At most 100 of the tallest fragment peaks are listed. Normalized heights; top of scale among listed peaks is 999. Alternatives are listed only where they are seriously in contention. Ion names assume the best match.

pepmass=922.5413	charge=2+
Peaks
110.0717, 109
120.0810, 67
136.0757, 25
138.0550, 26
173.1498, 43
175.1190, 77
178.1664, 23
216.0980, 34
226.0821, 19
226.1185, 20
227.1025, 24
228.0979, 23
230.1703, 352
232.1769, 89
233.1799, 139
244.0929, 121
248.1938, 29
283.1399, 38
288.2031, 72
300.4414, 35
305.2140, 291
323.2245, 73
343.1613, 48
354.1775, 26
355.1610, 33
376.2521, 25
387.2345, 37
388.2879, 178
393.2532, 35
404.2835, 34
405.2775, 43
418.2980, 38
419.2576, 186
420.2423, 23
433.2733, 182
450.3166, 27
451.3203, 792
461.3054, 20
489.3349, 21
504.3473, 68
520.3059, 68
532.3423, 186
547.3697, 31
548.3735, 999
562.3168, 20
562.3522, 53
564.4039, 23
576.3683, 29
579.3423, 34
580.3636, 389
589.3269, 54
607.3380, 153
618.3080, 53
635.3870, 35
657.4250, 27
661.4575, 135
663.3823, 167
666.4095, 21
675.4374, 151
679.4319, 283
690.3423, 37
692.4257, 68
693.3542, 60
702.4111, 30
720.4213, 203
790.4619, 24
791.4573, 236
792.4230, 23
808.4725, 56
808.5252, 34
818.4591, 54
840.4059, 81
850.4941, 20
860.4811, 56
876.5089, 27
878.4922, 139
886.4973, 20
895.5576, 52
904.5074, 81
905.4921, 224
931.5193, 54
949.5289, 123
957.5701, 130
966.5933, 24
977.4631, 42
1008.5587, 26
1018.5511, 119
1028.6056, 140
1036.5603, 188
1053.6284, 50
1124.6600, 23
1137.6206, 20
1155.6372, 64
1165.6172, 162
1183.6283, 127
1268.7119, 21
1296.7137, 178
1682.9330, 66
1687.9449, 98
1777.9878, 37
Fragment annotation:
Imm-F 120.0810
whole tag 305.2140
a1 405.2775
b1 433.2733
y1 451.3203
b2 520.3059
y2 548.3735
a3 579.3423
b3-H2O 589.3269
b3 607.3380
y3 661.4575
a4 692.4257
b4-H2O 702.4111
b4 720.4213
b5 791.4573
y4 808.5252
a6 850.4941
b6-H2O 860.4811
b6 878.4922
y5 895.5576
b7-H2O 931.5193
b7 949.5289
y6 966.5933
a8 1008.5587
b8-H2O 1018.5511
b8 1036.5603
y7 1053.6284
y8 1124.6600
a9 1155.6372
b9-H2O 1165.6172
b9 1183.6283
a10 1268.7119
b10 1296.7137
Putative peptide: (tmtpro)-QSSLASASFLPK(tmtpro) (99%)
Mods: a TMTpro tag on the N-terminus and a TMTpro tag on K12; Formula: C71[13C]14H140N16[15N]4O24; Monoisotopic mass: 1843.0700 Da; Precursor mass error: -1.1 ppm; Intensity explained: 50%; Cleavages seen: 11 of 11; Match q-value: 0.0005; Protein match: WD repeat domain phosphoinositide-interacting protein 3 (WDR45B, Q5MNZ6); Protein's organism: Homo sapiens

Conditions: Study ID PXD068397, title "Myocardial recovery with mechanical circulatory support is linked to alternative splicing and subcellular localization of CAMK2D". The sample originates from Homo sapiens. Digestion was done with trypsin. Instrument | Q Exactive HF-X. Fragments with a clear isotope pattern were recalculated as singly charged ions.